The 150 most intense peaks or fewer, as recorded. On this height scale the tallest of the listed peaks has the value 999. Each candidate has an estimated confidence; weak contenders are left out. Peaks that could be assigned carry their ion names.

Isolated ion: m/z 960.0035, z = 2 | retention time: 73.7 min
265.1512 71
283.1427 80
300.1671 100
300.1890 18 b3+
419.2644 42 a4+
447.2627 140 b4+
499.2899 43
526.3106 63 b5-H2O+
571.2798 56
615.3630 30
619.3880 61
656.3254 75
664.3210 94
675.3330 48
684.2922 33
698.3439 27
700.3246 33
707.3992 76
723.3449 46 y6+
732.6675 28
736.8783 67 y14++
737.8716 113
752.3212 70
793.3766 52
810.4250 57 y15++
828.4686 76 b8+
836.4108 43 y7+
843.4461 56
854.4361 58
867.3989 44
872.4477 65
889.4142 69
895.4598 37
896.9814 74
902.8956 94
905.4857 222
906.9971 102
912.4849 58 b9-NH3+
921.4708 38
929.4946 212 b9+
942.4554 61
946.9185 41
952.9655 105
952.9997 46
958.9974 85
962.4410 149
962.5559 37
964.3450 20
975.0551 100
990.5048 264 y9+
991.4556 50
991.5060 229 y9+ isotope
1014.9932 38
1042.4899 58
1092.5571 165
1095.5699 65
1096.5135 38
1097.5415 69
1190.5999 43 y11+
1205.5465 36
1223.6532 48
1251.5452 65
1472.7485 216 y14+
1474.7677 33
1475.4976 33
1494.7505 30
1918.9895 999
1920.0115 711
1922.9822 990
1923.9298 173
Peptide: LVSFPANVTPGLSQADFR, 90%
Intensity explained: 20% | Precursor neutral mass: 1917.992 Da | Residues the ladder does not order: L1-S3, P5-N7, P10-G11, S13-R18

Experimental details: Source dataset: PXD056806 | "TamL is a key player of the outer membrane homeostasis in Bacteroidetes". Species: Flavobacterium johnsoniae. Sample conditions: medium: CYE medium. Digestion enzyme: trypsin. The experiment used timsTOF Pro as its mass spectrometer.